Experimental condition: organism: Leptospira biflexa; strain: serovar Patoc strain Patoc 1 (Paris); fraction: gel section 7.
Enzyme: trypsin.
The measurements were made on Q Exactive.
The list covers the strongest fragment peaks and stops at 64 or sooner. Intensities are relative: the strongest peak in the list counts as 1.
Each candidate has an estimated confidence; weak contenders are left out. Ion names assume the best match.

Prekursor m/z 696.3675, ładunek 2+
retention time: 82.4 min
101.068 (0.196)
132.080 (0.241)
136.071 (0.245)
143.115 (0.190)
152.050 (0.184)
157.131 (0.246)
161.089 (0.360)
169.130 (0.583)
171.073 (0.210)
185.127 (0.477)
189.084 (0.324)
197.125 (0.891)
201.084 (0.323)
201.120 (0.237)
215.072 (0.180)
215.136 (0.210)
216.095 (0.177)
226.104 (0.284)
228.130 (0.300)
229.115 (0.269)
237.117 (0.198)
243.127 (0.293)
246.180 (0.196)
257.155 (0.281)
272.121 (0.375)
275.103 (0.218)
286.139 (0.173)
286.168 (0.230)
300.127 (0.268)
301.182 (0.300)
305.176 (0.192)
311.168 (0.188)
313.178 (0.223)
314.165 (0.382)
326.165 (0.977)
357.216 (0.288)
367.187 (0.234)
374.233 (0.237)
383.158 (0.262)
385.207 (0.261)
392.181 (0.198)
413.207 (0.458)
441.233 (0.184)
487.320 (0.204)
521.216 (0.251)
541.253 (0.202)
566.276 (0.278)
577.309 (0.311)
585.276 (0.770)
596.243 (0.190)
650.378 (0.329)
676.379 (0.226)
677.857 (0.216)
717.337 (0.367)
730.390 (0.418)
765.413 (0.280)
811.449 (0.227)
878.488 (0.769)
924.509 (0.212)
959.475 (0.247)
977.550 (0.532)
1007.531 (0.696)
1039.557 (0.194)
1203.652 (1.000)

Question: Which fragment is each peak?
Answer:
  246.180 y2 +VK
  374.233 y3 +Q
  487.320 y4 +L
  650.378 y5 +Y
  765.413 y6 +D
  878.488 y7 +L
  1007.531 y8 +E
  1203.652 y10 +PV
  189.084 b2 +ST
  286.139 b3 +P
  385.207 b4 +V
  357.216 y3-17
  171.073 b2-18
  161.089 a2
  392.181 LDY internal
  521.216 ELDY internal
  717.337 PVELDY internal

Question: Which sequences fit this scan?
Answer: STPVELDYLQVK
Confidence: 99%
Other contenders: none found

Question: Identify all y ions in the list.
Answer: y2, y3, y4, y5, y6, y7, y8 and y10.

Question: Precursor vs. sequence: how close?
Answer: Compared with the calculated m/z (696.3745), the error amounts to -10.0 ppm.

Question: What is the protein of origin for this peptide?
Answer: Transcription termination/antitermination protein NusG (nusG, M6VRN2, Leptospira noguchii), residues 167 to 178 (shared; other genes: 1).